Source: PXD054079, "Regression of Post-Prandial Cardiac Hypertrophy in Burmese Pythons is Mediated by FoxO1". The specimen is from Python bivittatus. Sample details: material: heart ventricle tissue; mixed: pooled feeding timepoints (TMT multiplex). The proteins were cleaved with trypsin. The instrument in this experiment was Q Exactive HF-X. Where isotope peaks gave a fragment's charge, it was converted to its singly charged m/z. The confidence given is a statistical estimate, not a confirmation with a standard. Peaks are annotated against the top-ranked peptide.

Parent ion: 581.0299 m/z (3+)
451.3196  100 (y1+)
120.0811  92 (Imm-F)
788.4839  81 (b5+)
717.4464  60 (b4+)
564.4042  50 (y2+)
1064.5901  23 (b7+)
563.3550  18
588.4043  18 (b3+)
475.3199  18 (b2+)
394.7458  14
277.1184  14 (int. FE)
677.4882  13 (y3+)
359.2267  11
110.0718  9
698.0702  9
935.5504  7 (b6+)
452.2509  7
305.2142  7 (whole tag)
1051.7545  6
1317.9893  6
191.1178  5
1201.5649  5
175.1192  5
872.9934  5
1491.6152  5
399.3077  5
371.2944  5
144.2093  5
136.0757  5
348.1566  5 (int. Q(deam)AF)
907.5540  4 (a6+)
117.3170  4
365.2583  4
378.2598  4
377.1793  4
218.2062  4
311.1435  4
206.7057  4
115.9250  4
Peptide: (tmtpro)-GLLQ(deam)AFELLK(tmtpro) [near certain]
Cleavages seen: 8 of 9 | Protein match: Titin (TTN, A0A9F5I8Y1) | Residues: 8155-8164 | Order not fixed by the main ion series: G1-L2